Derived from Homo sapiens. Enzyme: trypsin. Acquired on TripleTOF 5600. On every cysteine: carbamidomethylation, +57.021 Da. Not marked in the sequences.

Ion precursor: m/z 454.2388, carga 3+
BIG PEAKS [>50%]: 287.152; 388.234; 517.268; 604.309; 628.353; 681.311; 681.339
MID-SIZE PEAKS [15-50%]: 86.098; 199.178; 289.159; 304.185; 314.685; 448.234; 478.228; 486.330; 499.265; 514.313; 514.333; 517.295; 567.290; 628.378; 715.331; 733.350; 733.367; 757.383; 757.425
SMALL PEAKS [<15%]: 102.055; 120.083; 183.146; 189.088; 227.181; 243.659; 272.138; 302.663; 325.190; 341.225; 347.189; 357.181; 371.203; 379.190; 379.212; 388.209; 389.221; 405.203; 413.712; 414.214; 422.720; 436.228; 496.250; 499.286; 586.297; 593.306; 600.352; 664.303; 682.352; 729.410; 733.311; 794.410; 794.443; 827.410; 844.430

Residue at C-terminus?
That is arginine (R).

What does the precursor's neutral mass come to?
M = (m/z − 1.00728) × 3 = 1359.695 Da.

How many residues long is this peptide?
11 residues in total.

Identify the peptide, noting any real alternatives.
FRPLNESEVNR
Certainty: 99%

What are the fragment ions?
mz,ion
86.098,L/I immonium
102.055,E immonium
120.083,F immonium
272.138,y2-NH3
287.152,b2-NH3
289.159,y2
314.685,b5²⁺
371.203,y3-NH3
388.234,y3
413.712,b7-H2O²⁺
414.214,b7-NH3²⁺
422.720,b7²⁺
448.234,precursor-H2O³⁺
478.228,b8-H2O²⁺
499.265,y4-H2O
514.313,b4
517.268,y4
586.297,y5-H2O
604.309,y5
628.353,b5
715.331,y6-H2O
733.350,y6
827.410,b7-NH3
844.430,b7

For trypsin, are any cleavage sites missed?
Zero missed sites.

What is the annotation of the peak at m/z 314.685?
The signal at m/z 314.685 corresponds to b5²⁺, namely the first 5 residues (FRPLN), charge 2+.